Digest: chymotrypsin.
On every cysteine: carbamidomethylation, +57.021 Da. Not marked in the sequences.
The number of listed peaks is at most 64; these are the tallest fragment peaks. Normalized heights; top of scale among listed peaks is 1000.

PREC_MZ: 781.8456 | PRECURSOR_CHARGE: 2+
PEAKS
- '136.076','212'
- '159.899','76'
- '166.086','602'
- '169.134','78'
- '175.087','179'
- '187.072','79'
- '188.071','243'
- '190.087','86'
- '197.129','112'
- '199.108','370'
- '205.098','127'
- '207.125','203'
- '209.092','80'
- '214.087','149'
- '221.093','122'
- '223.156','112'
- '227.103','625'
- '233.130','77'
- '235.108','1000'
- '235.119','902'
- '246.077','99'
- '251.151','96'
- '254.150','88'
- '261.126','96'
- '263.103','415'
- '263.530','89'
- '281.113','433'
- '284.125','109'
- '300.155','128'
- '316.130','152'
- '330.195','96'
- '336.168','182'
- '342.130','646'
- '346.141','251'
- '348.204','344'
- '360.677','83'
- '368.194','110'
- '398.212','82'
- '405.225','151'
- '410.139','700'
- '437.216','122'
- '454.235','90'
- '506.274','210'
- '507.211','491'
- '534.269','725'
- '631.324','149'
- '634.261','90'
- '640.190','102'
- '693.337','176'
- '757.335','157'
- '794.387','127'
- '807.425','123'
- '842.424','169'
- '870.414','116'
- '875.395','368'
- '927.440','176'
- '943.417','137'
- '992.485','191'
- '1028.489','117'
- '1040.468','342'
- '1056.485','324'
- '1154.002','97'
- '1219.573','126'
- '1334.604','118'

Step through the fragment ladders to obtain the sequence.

With m/z 781.8456 and charge 2+, the precursor has a neutral mass of 1561.677 Da.

The y series is read from the C-terminus and starts from water plus a proton (19.018):
y1 166.086: +147.068 = F
y2 281.113: +115.027 = D
y4 507.211: +226.098 = a gap, perhaps E + P
y 943.417: +436.206 = a gap (residues unknown)
y 1040.468: +97.051 = P
Gap between the last y ion and the whole peptide (MH+): 522.22 = a gap (residues unknown)

The b ions, taken from the N-terminus, build up from a proton (1.007):
b2 263.103: +262.096 = a gap, perhaps D + F, or M + M
b3 410.139: +147.036 = M(+15.99)
b 757.335: +347.196 = a gap (residues unknown)
b 870.414: +113.079 = L/I
b 927.440: +57.026 = G
b 1056.485: +129.045 = E

Across the two ladders, b 410.139 to the complement of y 1040.468: 113.08 = L/I
Across the two ladders, b 757.335 to the complement of y 943.417: 137.06 = H

Reading, N- to C-terminus: (262.096 Da)M[Oxidation]LPHLGE(226.098 Da)DF (unresolved stretches are given as masses). L = Leu or Ile.

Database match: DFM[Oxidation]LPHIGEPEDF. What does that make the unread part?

DF accounts for the 262.096 gap (calc. 262.095).
PE accounts for the 226.098 gap (calc. 226.095).
Whole peptide: calculated 1561.676 Da, measured 1561.677.

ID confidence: near certain
Labelled peaks:
166.086,y1
281.113,y2
507.211,y4
943.417,y8
1040.468,y9
263.103,b2
410.139,b3
757.335,b6
870.414,b7
927.440,b8
1056.485,b9
346.141,b3-CH4SO
693.337,b6-CH4SO
992.485,b9-CH4SO
235.108,a2
842.424,a7
1028.489,a9
284.125,internal-GEP
300.155,internal-IGE
342.130,internal-PED
348.204,internal-LPH
405.225,internal-PHIG
437.216,internal-HIGE
534.269,internal-PHIGE
631.324,internal-PHIGEP